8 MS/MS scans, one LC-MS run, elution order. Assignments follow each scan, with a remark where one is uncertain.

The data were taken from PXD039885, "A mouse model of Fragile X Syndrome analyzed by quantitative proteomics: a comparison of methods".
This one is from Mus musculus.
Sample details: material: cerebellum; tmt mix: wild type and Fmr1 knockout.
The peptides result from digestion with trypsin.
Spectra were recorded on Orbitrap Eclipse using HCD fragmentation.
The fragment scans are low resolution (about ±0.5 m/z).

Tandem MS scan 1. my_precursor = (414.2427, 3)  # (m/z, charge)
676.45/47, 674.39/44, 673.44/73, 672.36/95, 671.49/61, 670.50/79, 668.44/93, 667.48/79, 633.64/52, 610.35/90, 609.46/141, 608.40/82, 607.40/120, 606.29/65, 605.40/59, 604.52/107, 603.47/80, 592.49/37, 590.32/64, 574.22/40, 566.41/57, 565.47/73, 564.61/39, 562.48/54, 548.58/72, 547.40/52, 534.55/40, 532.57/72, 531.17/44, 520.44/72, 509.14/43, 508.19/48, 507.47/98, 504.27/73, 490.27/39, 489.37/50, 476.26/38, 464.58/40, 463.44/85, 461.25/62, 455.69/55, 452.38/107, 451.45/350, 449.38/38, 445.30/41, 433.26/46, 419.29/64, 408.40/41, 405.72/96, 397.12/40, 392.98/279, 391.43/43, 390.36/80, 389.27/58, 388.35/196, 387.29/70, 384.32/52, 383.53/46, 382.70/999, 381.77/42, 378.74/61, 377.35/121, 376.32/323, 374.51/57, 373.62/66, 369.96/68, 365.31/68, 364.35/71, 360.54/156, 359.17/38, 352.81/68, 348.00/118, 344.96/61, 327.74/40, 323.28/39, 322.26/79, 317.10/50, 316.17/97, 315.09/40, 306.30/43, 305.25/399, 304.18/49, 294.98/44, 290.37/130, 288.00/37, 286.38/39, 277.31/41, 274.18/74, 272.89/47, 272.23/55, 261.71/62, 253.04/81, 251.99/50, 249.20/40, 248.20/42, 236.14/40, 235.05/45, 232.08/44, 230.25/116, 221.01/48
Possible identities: {"(+304.21)-AGGGGDAK(+304.21)": "highly likely"}
Error: -0.5 ppm
Bonds covered: 4 of 7
Measured neutral mass: 1239.706 Da
Annotation: 451.45 y1 | 376.32 b1 or y5++ | 360.54 b6++ | 348.00 y4++ | 604.52 b5 | 452.38 y1 13C | 547.40 b4

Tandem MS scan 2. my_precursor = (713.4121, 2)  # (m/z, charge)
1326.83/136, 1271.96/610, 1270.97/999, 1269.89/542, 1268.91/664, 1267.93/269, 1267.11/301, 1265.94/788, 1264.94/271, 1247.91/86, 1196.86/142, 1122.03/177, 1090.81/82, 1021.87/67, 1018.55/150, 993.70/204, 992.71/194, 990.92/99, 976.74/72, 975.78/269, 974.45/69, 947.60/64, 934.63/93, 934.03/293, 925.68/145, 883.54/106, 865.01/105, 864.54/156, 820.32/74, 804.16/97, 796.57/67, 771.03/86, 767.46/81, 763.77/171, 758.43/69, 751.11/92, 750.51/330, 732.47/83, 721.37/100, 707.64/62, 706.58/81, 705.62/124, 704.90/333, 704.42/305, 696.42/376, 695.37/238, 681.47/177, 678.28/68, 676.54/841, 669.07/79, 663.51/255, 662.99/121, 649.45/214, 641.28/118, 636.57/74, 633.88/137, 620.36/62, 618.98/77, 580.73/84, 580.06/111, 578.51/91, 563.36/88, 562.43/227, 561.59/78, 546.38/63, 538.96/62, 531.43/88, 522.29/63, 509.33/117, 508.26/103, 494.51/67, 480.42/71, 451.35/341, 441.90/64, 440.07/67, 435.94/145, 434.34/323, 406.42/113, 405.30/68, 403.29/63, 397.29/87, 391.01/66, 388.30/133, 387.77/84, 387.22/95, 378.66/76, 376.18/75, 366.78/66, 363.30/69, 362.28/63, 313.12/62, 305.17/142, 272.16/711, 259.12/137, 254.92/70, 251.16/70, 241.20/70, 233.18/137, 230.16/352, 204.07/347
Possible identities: {"(+304.21)-EQTSPQK(+304.21)": "highly likely"}
Error: -1.7 ppm
Bonds covered: 5 of 6
Measured neutral mass: 1424.810 Da
Annotation: 676.54 y3 | 451.35 y1 | 704.90 parent-H2O++ | 750.51 b4 | 434.34 b1 | 663.51 b3 | 562.43 b2 | 992.71 y6 | 864.54 y5 | 406.42 a1 | 563.36 b2 13C | 732.47 b4-H2O | 947.60 a6

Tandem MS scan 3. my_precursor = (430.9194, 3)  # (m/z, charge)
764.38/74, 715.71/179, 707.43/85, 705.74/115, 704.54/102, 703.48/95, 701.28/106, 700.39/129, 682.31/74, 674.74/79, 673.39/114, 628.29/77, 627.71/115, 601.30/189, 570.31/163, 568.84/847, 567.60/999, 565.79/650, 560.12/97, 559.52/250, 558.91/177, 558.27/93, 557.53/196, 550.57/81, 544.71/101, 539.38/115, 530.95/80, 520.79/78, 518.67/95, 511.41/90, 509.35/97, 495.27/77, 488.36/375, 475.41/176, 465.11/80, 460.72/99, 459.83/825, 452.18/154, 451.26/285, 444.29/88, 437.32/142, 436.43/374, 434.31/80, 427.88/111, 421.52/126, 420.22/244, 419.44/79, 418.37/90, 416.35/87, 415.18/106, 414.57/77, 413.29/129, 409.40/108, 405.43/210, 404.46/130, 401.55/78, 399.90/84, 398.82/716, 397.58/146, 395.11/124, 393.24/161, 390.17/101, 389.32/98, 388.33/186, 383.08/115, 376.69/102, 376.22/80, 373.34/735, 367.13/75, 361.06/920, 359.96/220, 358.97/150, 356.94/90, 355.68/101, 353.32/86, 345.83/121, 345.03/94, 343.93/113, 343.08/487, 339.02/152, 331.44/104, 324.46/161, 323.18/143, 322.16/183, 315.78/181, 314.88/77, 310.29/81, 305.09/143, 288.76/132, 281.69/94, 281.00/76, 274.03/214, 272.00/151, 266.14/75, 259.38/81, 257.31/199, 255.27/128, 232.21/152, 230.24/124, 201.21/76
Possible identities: {"(+304.21)-DRNLDVVR": "almost certain"}
Error: -1.0 ppm
Bonds covered: 6 of 7
Measured neutral mass: 1289.736 Da
Annotation: 459.83 b5++ | 373.34 y3 | 488.36 y4 | 436.43 y7++ | 420.22 b1 | 601.30 y5 | 558.91 b7++ | 509.35 b6++

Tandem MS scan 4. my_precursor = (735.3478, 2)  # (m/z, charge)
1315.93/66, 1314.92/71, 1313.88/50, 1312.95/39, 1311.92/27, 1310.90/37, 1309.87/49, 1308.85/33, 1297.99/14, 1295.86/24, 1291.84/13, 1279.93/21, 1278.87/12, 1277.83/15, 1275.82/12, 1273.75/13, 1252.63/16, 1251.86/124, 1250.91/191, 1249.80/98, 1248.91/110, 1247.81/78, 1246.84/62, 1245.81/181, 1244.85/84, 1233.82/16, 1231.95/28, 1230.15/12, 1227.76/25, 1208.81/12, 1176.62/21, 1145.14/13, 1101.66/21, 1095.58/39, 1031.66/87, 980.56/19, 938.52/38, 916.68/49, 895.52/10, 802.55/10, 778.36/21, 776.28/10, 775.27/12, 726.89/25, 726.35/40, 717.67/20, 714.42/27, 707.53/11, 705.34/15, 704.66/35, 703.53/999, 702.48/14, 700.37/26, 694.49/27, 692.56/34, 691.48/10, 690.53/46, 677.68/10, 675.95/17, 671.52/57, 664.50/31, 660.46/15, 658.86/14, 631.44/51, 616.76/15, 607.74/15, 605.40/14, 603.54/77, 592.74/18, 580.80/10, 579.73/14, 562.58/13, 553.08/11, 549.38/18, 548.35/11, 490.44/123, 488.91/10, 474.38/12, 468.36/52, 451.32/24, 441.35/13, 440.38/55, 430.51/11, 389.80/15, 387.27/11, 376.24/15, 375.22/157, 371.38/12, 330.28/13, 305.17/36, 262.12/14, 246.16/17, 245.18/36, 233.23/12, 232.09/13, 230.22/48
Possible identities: {"(+304.21)-YYM(+15.99)SDDISR": "highly likely"}
Error: -1.3 ppm
Bonds covered: 5 of 8
Measured neutral mass: 1468.681 Da
Annotation: 375.22 y3 | 490.44 y4 | 603.54 a2 | 440.38 a1 | 468.36 b1 | 631.44 b2 | 1095.58 b6 | 245.18 y2-NH3 | 692.56 y6 | 778.36 b3 | 376.24 y3 13C

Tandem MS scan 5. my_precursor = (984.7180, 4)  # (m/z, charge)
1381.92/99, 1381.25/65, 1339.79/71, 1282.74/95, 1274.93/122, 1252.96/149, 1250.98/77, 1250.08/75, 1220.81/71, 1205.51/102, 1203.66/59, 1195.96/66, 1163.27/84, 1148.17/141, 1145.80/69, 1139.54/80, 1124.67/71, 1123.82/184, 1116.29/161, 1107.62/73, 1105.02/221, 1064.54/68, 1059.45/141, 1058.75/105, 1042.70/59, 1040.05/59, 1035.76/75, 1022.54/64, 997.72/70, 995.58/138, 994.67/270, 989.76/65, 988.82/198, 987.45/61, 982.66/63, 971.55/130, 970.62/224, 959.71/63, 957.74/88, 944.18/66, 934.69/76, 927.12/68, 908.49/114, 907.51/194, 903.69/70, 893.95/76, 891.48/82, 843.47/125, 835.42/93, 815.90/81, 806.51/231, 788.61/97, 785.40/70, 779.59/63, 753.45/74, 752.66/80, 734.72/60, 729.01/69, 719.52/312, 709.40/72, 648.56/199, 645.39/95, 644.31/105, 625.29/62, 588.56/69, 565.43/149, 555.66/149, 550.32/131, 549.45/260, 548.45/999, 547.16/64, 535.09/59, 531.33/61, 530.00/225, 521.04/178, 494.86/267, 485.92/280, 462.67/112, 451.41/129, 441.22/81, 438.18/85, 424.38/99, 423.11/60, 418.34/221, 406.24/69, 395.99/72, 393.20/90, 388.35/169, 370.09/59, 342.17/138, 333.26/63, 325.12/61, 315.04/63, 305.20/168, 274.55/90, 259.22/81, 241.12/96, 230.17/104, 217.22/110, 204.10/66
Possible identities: {"(+304.21)-LM(+15.99)YDNTSEVTGK(+304.21)EDSIM(+15.99)EEESTSAVSEASR": "almost certain"}
Error: -0.1 ppm
Bonds covered: 19 of 29
Measured neutral mass: 3934.843 Da
Annotation: 548.45 b2-NH3 | 719.52 y7 | 994.67 y10 | 806.51 y8 | 1105.02 b14++ | 418.34 b1 | 648.56 y6 | 907.51 y9 | 1123.82 y11 | 565.43 b2 | 1252.96 y12 | 1148.17 b15++ | 995.58 y10 13C | 843.47 b4 | 1274.93 b8 | 908.49 y9 13C | 1058.75 b6 | 1381.92 y13 | 788.61 y8-H2O | 957.74 b5 | 1124.67 y11 13C | 1145.80 b7 | 982.66 b12++ | 333.26 y3 | 531.33 y5-H2O

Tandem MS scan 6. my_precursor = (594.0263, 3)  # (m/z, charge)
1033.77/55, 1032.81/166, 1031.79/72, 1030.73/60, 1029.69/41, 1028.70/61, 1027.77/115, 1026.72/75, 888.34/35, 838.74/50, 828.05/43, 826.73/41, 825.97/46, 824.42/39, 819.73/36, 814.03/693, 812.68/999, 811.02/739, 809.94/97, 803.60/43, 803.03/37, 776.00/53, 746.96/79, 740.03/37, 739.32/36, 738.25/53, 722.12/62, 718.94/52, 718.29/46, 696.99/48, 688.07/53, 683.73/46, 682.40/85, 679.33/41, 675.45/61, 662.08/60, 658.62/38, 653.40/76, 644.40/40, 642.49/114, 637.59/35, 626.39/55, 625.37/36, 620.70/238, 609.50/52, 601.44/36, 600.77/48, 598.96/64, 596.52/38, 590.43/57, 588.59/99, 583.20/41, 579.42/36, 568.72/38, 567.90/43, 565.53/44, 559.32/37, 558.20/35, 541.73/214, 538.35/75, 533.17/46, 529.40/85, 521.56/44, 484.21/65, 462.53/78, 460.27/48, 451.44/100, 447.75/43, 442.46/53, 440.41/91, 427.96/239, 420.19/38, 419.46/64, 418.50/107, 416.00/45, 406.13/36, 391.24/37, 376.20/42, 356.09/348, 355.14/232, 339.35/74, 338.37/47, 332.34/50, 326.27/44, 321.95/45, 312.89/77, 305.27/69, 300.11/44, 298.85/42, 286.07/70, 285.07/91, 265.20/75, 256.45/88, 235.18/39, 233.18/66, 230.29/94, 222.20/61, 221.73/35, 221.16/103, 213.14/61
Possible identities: no confident match
Measured neutral mass: 1779.057 Da

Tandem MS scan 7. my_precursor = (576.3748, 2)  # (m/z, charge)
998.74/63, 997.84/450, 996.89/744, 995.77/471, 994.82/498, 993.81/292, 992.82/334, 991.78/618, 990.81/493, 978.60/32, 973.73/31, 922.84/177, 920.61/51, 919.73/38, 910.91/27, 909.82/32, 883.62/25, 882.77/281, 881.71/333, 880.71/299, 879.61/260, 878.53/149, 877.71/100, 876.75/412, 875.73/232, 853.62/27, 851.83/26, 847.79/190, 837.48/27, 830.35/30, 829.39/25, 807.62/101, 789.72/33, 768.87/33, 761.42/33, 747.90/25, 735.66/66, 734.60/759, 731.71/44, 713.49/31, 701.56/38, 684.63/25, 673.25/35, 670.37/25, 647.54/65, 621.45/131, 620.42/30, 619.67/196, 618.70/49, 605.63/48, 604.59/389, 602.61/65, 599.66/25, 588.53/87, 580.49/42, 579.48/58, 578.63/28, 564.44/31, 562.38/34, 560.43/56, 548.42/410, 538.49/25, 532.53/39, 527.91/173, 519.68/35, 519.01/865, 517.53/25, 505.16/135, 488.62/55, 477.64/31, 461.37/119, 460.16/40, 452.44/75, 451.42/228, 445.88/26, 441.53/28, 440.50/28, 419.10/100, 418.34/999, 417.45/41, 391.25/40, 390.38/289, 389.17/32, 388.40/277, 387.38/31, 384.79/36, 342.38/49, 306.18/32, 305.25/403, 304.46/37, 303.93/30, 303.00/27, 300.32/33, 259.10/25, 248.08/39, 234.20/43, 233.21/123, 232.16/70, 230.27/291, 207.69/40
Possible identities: unassigned
Measured neutral mass: 1150.735 Da

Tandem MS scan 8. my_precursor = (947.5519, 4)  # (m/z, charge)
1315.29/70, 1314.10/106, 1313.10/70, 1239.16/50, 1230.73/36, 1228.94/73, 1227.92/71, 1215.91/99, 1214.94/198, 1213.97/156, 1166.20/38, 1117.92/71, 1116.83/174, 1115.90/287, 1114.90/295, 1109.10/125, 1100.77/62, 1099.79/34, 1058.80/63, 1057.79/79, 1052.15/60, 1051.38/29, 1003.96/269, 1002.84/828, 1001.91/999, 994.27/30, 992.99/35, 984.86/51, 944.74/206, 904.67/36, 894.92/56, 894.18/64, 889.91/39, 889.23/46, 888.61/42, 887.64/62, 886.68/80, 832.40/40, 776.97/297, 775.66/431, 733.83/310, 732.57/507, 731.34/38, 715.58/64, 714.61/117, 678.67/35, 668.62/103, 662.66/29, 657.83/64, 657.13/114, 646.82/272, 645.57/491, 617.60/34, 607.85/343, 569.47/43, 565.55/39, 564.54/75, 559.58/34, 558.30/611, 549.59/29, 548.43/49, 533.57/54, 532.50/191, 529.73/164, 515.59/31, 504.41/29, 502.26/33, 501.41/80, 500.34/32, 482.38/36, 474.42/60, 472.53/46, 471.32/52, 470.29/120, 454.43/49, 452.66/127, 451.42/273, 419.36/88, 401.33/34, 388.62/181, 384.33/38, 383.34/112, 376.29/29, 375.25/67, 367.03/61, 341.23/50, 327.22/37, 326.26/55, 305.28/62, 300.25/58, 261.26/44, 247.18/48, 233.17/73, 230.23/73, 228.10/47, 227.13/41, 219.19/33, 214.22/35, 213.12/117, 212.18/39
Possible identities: {"(+304.21)-NLISPDLGVVFLNVPENLK(+304.21)DPEPNIK(+304.21)": "almost certain"}
Error: +0.8 ppm
Bonds covered: 18 of 25
Measured neutral mass: 3786.178 Da
Annotation: 1001.91 y12++ or y6 | 732.57 b4 | 645.57 b3 | 775.66 y4 | 776.97 y15+++ | 1114.90 b8 | 451.42 y1 | 944.74 b6 | 532.50 b2 | 388.62 y4++ | 1116.83 y7 | 529.73 b7++ | 1213.97 b9 | 714.61 b4-H2O | 657.13 b10++ | 419.36 b1 | 501.41 y6++ | 886.68 y5-H2O | 1057.79 b7 | 564.54 y2 | 1117.92 y7 13C | 1058.80 b7 13C | 533.57 b2 13C | 904.67 y5 | 678.67 y3 | 617.60 a3 | 1051.38 y13++